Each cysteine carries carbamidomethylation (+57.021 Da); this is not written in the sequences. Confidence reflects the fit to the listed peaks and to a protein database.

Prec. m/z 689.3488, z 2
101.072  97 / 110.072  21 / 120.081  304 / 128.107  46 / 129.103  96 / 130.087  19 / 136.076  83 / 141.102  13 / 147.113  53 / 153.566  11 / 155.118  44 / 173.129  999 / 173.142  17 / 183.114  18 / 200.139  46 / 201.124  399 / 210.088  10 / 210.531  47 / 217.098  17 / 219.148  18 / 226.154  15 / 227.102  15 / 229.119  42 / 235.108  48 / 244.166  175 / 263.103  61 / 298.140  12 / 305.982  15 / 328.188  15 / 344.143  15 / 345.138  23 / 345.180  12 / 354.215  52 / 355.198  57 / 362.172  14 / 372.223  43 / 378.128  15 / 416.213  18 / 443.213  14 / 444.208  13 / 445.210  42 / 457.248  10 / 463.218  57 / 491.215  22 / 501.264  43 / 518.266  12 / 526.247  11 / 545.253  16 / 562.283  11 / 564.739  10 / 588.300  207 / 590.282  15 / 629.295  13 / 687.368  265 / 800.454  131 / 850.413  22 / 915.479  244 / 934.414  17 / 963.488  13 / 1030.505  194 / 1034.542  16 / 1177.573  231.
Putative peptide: TVFDN[+0.9840]LVSEQPK
Estimated confidence: 0.99
Also possible: nothing close
Precursor error: +0.5 ppm
Bond coverage: 10 of 11
Protein: Pyruvate:ferredoxin oxidoreductase (pfo, Q183B6)
Location: 376-387
Taxon: Clostridioides difficile
Precursor neutral mass: 1376.683 Da
Order not fixed by the main ion series: T1-V2
Identified fragments:
101.072	Q immonium
120.081	F immonium
129.103	y(1)-H2O+
130.087	y(1)-NH3+
147.113	y(1)+
173.129	a(2)+
183.114	b(2)-H2O+
201.124	b(2)+
226.154	y(2)-H2O+
229.119	int N[+0.9840]L
235.108	int FD-CO
244.166	y(2)+
263.103	int FD
328.188	int N[+0.9840]LV
344.143	int DN[+0.9840]L
345.138	int SEQ
354.215	y(3)-H2O+
355.198	y(3)-NH3+
362.172	int VFD
372.223	y(3)+
378.128	int FDN[+0.9840]
443.213	int DN[+0.9840]LV
444.208	int VSEQ
445.210	b(4)-H2O+
463.218	b(4)+
491.215	int FDN[+0.9840]L
501.264	y(4)+
588.300	y(5)+
687.368	y(6)+
800.454	y(7)+
915.479	y(8)+
1030.505	y(9)+
1177.573	y(10)+

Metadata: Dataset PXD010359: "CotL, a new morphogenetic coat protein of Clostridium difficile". Biological source: Clostridioides difficile 630. Spore protein pellets in 8 M urea/100 mM NH4HCO3, sonicated, reduced (TCEP), alkylated (iodoacetamide), digested with Lys-C then trypsin, C18 desalted; nLC-1000 coupled to Q Exactive HF, DDA. The sample: strain: 630; material: spores; extract: total spore proteins, urea 8 M. Cleaved with trypsin. The measurements used Q Exactive HF as the mass spectrometer and HCD for fragmentation.